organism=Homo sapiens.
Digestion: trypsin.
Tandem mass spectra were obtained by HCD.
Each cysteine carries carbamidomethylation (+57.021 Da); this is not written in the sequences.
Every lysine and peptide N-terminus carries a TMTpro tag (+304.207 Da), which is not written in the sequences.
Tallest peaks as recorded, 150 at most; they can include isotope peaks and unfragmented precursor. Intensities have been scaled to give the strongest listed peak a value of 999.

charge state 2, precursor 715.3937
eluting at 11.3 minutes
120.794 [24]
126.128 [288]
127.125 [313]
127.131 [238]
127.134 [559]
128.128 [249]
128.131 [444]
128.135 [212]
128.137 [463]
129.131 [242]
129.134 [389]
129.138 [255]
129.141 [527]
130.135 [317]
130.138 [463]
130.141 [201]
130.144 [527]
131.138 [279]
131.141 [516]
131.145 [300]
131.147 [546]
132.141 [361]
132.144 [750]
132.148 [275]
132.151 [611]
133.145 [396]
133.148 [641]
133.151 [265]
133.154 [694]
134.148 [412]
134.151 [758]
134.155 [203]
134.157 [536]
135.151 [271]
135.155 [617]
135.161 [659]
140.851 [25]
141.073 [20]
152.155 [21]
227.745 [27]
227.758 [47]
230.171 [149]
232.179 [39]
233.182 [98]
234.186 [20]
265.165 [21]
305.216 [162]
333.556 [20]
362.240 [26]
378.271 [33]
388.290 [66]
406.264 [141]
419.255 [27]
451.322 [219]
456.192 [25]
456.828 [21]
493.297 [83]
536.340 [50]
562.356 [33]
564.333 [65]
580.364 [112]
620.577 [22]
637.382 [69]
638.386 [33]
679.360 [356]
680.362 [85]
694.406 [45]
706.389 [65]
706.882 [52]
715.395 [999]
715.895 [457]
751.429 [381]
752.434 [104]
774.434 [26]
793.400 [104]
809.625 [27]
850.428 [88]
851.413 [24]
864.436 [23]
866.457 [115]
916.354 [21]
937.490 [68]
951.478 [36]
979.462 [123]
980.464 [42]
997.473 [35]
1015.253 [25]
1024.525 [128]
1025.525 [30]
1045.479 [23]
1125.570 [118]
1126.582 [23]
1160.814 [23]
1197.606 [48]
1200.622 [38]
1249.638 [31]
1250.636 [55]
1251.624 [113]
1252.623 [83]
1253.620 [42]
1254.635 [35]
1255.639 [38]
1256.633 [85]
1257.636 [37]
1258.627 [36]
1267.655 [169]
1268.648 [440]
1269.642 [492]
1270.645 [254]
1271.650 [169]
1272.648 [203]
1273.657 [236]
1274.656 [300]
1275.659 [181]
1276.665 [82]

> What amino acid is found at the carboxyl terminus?
K, that is, lysine.

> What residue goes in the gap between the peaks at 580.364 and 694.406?
Delta = 114.042; match: asparagine (N) (residue mass 114.043).

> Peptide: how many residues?
8 residues in total.

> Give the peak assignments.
{"451.322": "y1 +K", "580.364": "y2 +E", "694.406": "y3 +N", "751.429": "y4 +G", "866.457": "y5 +D", "937.490": "y6 +A", "1024.525": "y7 +S", "406.264": "b1 +T", "493.297": "b2 +S", "564.333": "b3 +A", "679.360": "b4 +D", "850.428": "b6 +GN", "979.462": "b7 +E", "562.356": "y2-H2O", "378.271": "a1", "536.340": "a3", "951.478": "a7", "706.389": "parent-H2O++", "706.882": "parent-NH3++", "715.395": "parent++", "305.216": "tag ion", "126.128": "reporter", "127.125": "reporter", "127.131": "reporter", "127.134": "reporter", "128.128": "reporter", "128.131": "reporter", "128.135": "reporter", "128.137": "reporter", "129.131": "reporter", "129.134": "reporter", "129.138": "reporter", "129.141": "reporter", "130.135": "reporter", "130.138": "reporter", "130.141": "reporter", "130.144": "reporter", "131.138": "reporter", "131.141": "reporter", "131.145": "reporter", "131.147": "reporter", "132.141": "reporter", "132.144": "reporter", "132.148": "reporter", "132.151": "reporter", "133.145": "reporter", "133.148": "reporter", "133.151": "reporter", "133.154": "reporter", "134.148": "reporter", "134.151": "reporter", "134.155": "reporter", "134.157": "reporter", "135.151": "reporter", "135.155": "reporter", "135.161": "reporter", "680.362": "b4 isotope", "715.895": "parent++ isotope", "752.434": "y4 isotope", "980.464": "b7 isotope", "1025.525": "y7 isotope"}

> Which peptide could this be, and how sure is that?
TSADGNEK
Assignment confidence: near certain, 99%

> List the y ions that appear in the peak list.
y1, y2, y3, y4, y5, y6 and y7.

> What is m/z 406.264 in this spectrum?
m/z: 406.264 | Ion: b1 | Description: the first residue (T), charge 1+

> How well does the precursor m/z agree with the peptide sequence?
Referenced to the computed m/z of 715.3926, the error is +1.6 ppm.

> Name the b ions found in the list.
b1, b2, b3, b4, b6 and b7.